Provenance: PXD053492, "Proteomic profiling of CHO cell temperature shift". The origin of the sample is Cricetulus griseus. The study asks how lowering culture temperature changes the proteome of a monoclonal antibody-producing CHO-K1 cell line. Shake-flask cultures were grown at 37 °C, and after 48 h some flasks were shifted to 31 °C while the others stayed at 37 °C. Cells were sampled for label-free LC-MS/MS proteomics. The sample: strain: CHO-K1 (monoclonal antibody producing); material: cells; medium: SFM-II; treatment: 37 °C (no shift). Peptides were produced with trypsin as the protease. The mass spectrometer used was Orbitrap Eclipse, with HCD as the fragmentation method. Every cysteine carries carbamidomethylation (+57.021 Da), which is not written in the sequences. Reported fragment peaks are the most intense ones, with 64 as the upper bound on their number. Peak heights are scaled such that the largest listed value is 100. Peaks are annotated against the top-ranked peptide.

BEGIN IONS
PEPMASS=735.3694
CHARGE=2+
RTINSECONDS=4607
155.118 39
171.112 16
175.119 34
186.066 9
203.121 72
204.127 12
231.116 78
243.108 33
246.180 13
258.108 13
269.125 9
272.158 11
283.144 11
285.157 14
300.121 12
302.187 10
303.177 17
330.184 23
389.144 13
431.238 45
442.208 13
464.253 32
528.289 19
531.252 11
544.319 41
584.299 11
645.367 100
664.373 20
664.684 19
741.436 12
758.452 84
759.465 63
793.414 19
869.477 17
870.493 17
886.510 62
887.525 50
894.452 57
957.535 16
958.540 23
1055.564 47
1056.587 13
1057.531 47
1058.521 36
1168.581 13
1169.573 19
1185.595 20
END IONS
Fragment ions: 171.11 is b2, 246.18 is y2, 285.16 is b3, 464.25 is y4, 584.30 is y10-H2O²⁺, 664.37 is y6, 793.41 is y7, 894.45 is y8, 1057.53 is y9, 1185.60 is y10
Top candidate: GLNQYTESISMVK - 99%
Modifications: none | Matched intensity: 18% | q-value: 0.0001 | Precursor neutral mass: 1468.724 Da | Residues the ladder does not order: G1-L2, S8-I9, S10-M11, V12-K13
Probable second peptide in the scan: VMVATQQEMNNAQLTLQQR/3 at m/z 735.04, with 175.12 is y1, 231.12 is b2, 303.18 is y2, 330.18 is b3, 431.24 is y3, 544.32 is y4, 645.37 is y5, 758.45 is y6, 886.51 is y7